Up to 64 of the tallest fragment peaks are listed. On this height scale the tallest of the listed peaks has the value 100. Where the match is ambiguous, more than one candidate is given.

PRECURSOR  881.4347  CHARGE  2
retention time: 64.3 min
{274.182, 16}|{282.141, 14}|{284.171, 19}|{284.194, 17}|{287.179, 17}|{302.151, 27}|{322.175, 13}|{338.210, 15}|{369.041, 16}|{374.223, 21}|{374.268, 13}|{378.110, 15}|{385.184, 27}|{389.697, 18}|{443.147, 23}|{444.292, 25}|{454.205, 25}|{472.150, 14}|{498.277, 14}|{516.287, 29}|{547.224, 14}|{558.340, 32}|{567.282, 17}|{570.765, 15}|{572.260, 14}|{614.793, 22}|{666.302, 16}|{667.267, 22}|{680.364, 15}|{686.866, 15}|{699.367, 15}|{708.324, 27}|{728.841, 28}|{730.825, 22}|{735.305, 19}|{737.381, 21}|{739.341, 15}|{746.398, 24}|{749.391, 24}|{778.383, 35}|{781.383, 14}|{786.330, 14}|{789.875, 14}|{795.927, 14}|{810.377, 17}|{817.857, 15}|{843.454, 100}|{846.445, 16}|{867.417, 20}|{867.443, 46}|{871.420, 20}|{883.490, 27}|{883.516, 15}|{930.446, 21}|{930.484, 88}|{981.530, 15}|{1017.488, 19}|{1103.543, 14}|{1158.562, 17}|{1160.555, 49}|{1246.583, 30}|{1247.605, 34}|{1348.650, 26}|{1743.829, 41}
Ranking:
* IAVMTSGGDSPGMNAVVR: 90%
Precursor error: -0.1 ppm
Matched intensity: 29%
Backbone bonds with an ion: 7 of 17
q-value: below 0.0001
Protein: ATP-dependent 6-phosphofructokinase (pfk1, O42938)
Organism: Schizosaccharomyces pombe
Order taken from the database: I1-V3, M4-T5, S6-D9, G12-M13, A15-R18
Fragment ions: 284.194 is b3 | 302.151 is internal-AVM | 444.292 is y4 | 498.277 is b5-H2O | 516.287 is b5 | 558.340 is y5 | 614.793 is y13-H2O 2+ | 730.825 is y15-H2O 2+ | 746.398 is y7 | 843.454 is y8 | 930.484 is y9 | 1246.583 is y13

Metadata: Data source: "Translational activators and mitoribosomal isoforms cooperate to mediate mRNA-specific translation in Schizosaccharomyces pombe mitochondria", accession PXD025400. The sample derives from Schizosaccharomyces pombe 927. Sample conditions: material: mitochondria; extract: anti-cMyc immunoprecipitate. Protein digestion was performed with trypsin. The mass spectrometer was timsTOF Pro.